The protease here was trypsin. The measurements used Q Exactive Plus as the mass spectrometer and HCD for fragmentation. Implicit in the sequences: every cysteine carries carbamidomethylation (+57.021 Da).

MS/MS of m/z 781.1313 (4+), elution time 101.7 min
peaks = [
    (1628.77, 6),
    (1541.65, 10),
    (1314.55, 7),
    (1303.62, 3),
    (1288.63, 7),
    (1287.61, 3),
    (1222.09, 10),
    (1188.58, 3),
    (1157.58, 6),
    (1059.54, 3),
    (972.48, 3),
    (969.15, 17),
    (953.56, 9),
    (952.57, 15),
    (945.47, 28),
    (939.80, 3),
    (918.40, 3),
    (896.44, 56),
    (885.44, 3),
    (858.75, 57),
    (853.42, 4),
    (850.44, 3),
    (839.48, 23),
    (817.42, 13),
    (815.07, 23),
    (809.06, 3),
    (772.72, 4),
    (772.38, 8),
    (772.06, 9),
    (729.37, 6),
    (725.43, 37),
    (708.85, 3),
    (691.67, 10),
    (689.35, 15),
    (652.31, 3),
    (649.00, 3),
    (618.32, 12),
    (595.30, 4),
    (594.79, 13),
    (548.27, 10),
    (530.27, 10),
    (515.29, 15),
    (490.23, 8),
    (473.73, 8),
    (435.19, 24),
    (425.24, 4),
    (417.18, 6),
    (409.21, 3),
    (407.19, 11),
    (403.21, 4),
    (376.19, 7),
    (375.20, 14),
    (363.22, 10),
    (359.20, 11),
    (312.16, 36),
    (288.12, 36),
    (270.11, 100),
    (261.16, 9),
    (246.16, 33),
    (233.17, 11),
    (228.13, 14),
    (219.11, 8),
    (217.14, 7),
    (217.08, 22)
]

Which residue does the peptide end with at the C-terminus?
Arginine (R).

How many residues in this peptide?
The peptide has 26 residues.

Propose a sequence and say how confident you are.
DTAFLMEQLELREELDEIEQAKDEAR (99%)

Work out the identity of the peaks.
- b2, 217.08
- int AF, 219.11
- int FL-CO, 233.17
- y2, 246.16
- int FL, 261.16
- b3-H2O, 270.11
- b3, 288.12
- y3, 375.20
- a4, 407.19
- y7++, 409.21
- b4-H2O, 417.18
- b4, 435.19
- y8++, 473.73
- y4, 490.23
- y9++, 530.27
- b5, 548.27
- y10++, 594.79
- y5, 618.32
- y11++, 652.31
- y6, 689.35
- y17+++, 691.67
- y12++, 708.85
- y18+++, 729.37
- y19+++, 772.06
- y20+++, 815.07
- y7, 817.42
- b14++, 853.42
- y21+++, 858.75
- y22+++, 896.44
- b8-H2O, 918.40
- y23+++, 945.47
- y24+++, 969.15
- y16++, 972.48
- y9, 1059.54
- y19++, 1157.58
- y10, 1188.58
- y20++, 1222.09
- y21++, 1287.61
- y11, 1303.62

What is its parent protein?
Co-chaperone protein HscB (hscB, P0A6M1), residues 88 to 113.

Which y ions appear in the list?
y2, y3, y4, y5, y6, y7, y8, y9, y10, y11, y12, y16, y17, y18, y19, y20, y21, y22, y23 and y24.

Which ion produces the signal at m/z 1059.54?
The peak at m/z 1059.54 is assigned to y9, which represents the last 9 residues (IEQAKDEAR), charge 1+.